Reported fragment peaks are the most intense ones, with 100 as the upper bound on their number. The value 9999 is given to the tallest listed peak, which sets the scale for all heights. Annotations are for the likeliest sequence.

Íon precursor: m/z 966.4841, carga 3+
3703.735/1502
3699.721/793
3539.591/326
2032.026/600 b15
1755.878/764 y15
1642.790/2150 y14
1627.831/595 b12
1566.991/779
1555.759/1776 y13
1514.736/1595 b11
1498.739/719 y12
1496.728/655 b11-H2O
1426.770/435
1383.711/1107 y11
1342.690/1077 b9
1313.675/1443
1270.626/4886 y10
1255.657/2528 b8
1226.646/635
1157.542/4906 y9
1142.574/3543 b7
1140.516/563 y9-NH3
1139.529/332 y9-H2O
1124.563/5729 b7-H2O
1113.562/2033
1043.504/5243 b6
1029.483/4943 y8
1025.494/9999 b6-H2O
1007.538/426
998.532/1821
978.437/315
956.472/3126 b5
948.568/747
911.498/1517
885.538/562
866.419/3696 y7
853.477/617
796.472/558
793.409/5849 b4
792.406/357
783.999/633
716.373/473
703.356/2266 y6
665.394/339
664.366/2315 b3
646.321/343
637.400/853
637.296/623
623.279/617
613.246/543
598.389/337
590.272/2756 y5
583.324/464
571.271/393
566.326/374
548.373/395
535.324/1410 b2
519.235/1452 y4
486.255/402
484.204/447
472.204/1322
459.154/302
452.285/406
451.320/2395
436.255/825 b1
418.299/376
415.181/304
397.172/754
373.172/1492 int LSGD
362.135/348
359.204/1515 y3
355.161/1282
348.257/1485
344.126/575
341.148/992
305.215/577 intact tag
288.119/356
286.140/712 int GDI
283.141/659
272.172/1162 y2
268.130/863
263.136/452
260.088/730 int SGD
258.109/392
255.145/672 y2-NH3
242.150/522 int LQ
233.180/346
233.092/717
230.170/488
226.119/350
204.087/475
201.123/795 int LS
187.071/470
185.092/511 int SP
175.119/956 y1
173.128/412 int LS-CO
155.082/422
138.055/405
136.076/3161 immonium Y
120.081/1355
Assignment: (tmtpro)-MVEEYSVLSGDILQYYLAC(cam)SPR
Match probability: 99%
Could also be: none in contention
PTMs: a TMTpro tag on the N-terminus and carbamidomethylation on C19; Elemental formula: C123[13C]7H202N28[15N]2O40S2; Monoisotopic mass: 2896.4312 Da; Precursor mass error: -0.2 ppm; Intensity explained: 69%; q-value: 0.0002; Protein: Protein tweety homolog (Ttyh3, A0A0G2K0W3); Position in protein: 281-302; Organism: Rattus norvegicus; Observed mass: 2896.430 Da; Order not shown by the fragments: none

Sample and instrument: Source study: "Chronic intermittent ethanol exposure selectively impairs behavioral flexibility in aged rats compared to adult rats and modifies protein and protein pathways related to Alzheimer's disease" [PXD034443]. Sample origin: Rattus norvegicus. Experimental condition: material: hippocampus; time: aged (70 weeks old at start); tmt mix: ethanol gavage and water gavage rats; fraction: 6. Digestion was done with trypsin. Instrument | Q Exactive HF.